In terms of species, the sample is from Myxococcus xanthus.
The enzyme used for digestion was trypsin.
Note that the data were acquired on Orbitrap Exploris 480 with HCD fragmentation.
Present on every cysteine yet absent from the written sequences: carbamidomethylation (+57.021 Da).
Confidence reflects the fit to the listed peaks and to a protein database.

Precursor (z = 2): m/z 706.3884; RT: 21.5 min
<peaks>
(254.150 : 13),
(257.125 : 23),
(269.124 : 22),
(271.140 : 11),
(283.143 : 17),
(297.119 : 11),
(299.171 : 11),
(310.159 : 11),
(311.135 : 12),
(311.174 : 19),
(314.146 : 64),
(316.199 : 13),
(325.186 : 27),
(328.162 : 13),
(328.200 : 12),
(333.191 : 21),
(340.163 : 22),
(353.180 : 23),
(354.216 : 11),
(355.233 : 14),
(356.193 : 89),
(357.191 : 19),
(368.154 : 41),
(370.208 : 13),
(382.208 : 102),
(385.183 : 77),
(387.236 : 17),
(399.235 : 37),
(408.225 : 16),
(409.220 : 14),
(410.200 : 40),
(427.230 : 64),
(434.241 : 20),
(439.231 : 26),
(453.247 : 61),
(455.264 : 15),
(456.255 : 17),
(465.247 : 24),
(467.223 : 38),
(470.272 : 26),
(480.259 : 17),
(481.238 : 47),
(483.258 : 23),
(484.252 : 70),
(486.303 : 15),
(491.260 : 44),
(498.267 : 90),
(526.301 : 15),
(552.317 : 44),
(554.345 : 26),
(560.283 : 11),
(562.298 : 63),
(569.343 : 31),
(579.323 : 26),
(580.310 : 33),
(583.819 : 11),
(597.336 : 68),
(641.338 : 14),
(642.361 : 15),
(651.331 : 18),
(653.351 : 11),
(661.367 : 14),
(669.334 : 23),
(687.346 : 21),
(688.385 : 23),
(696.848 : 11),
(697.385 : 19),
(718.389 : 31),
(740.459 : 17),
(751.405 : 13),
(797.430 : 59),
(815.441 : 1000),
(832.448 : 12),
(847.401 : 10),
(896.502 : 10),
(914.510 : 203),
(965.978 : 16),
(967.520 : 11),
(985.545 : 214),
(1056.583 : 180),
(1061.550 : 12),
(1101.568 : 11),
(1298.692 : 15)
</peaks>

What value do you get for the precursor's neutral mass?
Neutral mass: 1410.762 Da; formula: (m/z − 1.00728) × 2.

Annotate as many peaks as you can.
int(VPG) at 254.150; int(GQA) at 257.125; int(QAA) at 271.140; int(GGQA) at 314.146; int(AVPG) at 325.186; int(GQAA) at 328.162; a4 at 328.200; y2 at 333.191; b4 at 356.193; int(QAAV) at 370.208; int(PGVAG) at 382.208; a5 at 399.235; y8 2+ at 408.225; b5-H2O at 409.220; b5-NH3 at 410.200; b5 at 427.230; y3 at 434.241; a6 at 470.272; b6-H2O at 480.259; b6-NH3 at 481.238; int(PGVAGT) at 483.258; y4 at 491.260; b6 at 498.267; y5 at 562.298; a7 at 569.343; b7-H2O at 579.323; b7-NH3 at 580.310; y12-H2O 2+ at 583.819; b7 at 597.336; y14-NH3 2+ at 641.338; y6 at 661.367; parent-H2O 2+ at 697.385; y7 at 718.389; b9 at 751.405; y8-H2O at 797.430; y8 at 815.441; y9-H2O at 896.502; y9 at 914.510; y10 at 985.545; y11 at 1056.583; y14 at 1298.692

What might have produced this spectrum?
LGGQAAVPGVAGTWK
Chance of being right: 0.99
Alternatives: none

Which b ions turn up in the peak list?
b4, b5, b6, b7 and b9.

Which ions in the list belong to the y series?
y2, y3, y4, y5, y6, y7, y8, y9, y10, y11 and y14.